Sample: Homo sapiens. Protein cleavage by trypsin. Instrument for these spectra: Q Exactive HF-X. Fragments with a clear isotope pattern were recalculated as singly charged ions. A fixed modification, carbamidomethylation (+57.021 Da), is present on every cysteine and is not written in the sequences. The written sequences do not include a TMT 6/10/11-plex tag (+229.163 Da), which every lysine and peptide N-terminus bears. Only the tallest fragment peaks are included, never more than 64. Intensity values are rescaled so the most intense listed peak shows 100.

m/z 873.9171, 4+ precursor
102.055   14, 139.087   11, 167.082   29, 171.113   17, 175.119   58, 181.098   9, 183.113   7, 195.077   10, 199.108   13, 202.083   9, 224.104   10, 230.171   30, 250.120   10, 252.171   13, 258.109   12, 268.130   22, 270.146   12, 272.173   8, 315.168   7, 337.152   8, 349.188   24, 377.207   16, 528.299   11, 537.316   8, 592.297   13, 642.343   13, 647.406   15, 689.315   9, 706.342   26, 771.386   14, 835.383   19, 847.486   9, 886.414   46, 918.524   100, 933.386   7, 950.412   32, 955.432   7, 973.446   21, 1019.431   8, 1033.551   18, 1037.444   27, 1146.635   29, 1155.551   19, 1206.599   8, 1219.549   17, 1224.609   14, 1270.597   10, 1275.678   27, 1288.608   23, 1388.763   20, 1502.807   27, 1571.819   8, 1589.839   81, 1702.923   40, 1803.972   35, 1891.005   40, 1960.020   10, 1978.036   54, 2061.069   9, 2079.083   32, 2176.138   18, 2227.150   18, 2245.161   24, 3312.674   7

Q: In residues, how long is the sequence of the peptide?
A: Number of residues: 27.

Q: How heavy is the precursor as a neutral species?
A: 3491.639 Da, obtained as 4 × (m/z − 1.00728).

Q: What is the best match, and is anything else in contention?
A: M[+15.9949]TNNEDSLS[+79.9663]PTSSTLSNLELDAAEKDR
How sure: fairly high

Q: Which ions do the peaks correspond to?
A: y6 = 918.524; y12 = 1589.839; y1 = 175.119; y16 = 1978.036; b6-CH4SO = 886.414; y15 = 1891.005; y13 = 1702.923; y14 = 1803.972; y17 = 2079.083; b6 = 950.412; tag ion = 230.171; y8 = 1146.635; y11 = 1502.807; b7 = 1037.444; y9 = 1275.678; b4 = 706.342; y19-H3PO4 = 2245.161; b7-CH4SO = 973.446; y10 = 1388.763; b5 = 835.383; y18 = 2176.138; y7 = 1033.551; b9-H3PO4 = 1219.549; PT-CO internal = 171.113; b1 = 377.207; y3 = 647.406; imm(E) = 102.055; b5-CH4SO = 771.386; b3 = 592.297; b4-CH4SO = 642.343; PT internal = 199.108; DAA internal = 258.109; b3-CH4SO = 528.299; y16-H2O = 1960.020; b4-NH3 = 689.315; SN internal = 202.083; PT-H2O internal = 181.098; y5 = 847.486; y17-H2O = 2061.069; y12-H2O = 1571.819; b7-H2O = 1019.431; LSN internal = 315.168; b6-NH3 = 933.386

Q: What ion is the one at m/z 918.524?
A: Peak m/z 918.524 -> y6: the last 6 residues (AAEKDR), charge 1+.

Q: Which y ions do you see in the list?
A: y1, y3, y5, y6, y7, y8, y9, y10, y11, y12, y13, y14, y15, y16, y17 and y18.

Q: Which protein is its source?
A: Myocardin-related transcription factor B (MRTFB, Q9ULH7), residues 535 to 561.

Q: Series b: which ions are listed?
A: b1, b3, b4, b5, b6 and b7.